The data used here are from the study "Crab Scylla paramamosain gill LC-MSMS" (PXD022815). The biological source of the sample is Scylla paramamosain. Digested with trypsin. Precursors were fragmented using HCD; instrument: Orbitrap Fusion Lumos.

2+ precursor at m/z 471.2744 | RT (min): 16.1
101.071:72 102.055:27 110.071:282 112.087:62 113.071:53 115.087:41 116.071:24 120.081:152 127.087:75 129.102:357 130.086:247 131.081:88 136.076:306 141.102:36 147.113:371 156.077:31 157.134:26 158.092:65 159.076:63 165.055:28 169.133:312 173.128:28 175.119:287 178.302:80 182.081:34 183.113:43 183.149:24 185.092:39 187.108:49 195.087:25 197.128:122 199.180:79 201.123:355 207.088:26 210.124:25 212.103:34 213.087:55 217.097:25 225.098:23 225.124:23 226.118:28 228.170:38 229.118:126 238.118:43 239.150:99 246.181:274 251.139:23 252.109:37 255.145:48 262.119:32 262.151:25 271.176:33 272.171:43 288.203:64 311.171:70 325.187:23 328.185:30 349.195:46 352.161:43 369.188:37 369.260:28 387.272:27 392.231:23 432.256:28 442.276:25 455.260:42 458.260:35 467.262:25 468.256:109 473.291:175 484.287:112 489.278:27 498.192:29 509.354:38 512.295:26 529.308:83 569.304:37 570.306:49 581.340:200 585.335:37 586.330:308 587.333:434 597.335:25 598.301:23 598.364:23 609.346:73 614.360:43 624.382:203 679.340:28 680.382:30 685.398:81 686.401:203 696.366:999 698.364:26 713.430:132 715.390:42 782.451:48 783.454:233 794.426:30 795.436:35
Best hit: DLVRPDVK - 99%
Chemical formula: C41H72N12O13
Precursor mass error: +0.1 ppm
Species: Scylla paramamosain
Cleavage: one end was not made by the enzyme
Order taken from the database: D1-L2
Marked peaks: Imm-R-NH3 at 112.09, y1-H2O at 129.10, y1-NH3 at 130.09, y1 at 147.11, a2 at 201.12, y2-H2O at 228.17, b2 at 229.12, y2 at 246.18, b3 at 328.19, int(RPD) at 369.19, int(LVR) at 369.26, y4 at 458.26, b4-NH3 at 467.26, int(VRPD) at 468.26, b4 at 484.29, b5 at 581.34, y5-NH3 at 597.34, y5 at 614.36, b6-NH3 at 679.34, b6 at 696.37, y6 at 713.43, b7 at 795.44